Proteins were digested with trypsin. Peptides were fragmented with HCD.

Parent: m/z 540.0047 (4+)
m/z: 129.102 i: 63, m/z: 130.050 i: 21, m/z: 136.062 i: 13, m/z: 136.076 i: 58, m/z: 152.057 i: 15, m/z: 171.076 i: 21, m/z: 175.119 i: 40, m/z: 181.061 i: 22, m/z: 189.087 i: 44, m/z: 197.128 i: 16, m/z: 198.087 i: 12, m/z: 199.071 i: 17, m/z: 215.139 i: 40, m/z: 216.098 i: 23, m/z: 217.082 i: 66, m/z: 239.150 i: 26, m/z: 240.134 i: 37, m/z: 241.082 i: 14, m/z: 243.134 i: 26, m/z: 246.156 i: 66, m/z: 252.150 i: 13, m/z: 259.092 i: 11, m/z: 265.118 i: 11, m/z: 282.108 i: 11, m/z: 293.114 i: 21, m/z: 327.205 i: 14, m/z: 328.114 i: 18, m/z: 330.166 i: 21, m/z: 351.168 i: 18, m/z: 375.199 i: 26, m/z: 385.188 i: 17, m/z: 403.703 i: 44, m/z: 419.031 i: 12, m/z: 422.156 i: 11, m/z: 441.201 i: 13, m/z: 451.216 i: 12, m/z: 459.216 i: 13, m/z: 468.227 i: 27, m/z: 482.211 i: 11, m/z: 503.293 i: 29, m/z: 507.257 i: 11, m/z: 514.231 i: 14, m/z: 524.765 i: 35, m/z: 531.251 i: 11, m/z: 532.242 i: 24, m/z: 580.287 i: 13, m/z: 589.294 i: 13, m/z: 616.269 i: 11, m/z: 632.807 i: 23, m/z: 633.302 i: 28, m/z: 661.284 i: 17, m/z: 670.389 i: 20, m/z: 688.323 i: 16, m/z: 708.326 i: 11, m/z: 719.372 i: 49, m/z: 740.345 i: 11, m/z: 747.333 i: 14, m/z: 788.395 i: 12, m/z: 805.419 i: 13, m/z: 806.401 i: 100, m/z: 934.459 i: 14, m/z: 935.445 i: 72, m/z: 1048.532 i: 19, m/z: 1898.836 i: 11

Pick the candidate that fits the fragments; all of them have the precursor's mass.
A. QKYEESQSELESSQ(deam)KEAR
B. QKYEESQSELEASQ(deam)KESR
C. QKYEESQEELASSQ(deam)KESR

(A)
b and y ions with a match: 15 for A, 10 for B and 3 for C.

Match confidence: near certain, 99%
Peak assignments:
136.076 → imm(Y)
175.119 → y1
189.087 → int. ES-CO
198.087 → int. SQ-H2O
199.071 → int. ES-H2O
215.139 → int. EL-CO
216.098 → int. SQ
217.082 → int. ES
239.150 → b2-H2O
240.134 → b2-NH3
241.082 → int. EE-H2O
243.134 → int. EL
246.156 → y2
252.150 → y4++
259.092 → int. EE
265.118 → int. YE-CO
293.114 → int. YE
330.166 → int. SEL
375.199 → y3
403.703 → y7++
422.156 → int. YEE
459.216 → y8-H2O++
468.227 → y8++
482.211 → b8-NH3++
503.293 → y4
524.765 → y9++
531.251 → b4-H2O
532.242 → b4-NH3
580.287 → y10-H2O++
589.294 → y10++
632.807 → y11++
633.302 → y11++ M+1
661.284 → b5-NH3
688.323 → y12-NH3++
719.372 → y6
740.345 → y13++
747.333 → b6-H2O
788.395 → y7-H2O
806.401 → y7
935.445 → y8
1048.532 → y9